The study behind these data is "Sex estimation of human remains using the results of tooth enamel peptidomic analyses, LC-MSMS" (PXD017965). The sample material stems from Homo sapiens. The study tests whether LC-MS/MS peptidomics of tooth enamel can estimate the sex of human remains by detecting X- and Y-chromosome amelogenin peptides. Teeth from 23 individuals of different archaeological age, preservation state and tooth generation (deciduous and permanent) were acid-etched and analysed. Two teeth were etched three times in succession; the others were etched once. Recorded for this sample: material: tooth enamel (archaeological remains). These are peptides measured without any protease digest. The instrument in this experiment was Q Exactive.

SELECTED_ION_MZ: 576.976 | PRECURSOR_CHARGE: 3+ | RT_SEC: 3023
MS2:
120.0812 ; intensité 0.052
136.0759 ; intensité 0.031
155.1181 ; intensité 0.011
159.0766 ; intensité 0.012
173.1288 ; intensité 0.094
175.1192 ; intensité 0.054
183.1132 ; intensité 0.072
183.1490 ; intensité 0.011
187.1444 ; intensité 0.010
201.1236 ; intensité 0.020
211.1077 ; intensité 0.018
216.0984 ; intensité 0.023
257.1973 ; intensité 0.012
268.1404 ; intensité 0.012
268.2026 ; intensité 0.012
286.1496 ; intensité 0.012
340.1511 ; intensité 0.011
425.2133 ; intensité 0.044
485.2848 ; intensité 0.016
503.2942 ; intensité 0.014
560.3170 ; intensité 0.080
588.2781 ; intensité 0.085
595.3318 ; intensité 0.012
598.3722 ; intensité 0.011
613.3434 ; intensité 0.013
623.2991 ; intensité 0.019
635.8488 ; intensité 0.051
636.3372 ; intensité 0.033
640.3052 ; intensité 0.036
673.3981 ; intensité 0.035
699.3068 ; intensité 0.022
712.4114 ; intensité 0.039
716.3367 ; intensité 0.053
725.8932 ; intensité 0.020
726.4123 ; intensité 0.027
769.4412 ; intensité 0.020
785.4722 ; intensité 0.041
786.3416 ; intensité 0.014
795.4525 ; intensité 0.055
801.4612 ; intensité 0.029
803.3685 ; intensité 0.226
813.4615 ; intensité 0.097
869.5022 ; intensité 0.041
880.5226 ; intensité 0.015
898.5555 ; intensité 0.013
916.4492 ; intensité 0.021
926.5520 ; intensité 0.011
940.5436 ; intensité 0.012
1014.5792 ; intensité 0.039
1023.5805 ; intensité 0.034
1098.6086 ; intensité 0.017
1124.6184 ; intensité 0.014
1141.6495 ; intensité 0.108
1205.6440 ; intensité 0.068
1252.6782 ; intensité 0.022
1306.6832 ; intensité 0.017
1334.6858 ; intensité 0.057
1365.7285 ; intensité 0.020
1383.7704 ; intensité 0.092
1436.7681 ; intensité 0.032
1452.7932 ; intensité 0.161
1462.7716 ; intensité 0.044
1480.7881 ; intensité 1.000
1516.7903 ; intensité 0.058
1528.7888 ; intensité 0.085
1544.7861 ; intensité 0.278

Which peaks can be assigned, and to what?
- y3, 425.2133
- y4, 588.2781
- y5, 716.3367
- y6, 803.3685
- y7, 916.4492
- y12, 1528.7888
- b2, 201.1236
- b4, 485.2848
- b5, 598.3722
- b6, 712.4114
- b7, 813.4615
- b8, 926.5520
- b10, 1141.6495
- y5-NH3, 699.3068
- y6-NH3, 786.3416
- b2-H2O, 183.1132
- b7-H2O, 795.4525
- b10-NH3, 1124.6184
- a2, 173.1288
- imm. Y, 136.0759

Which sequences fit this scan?
SLQRLNTLSQYSRY (0.90)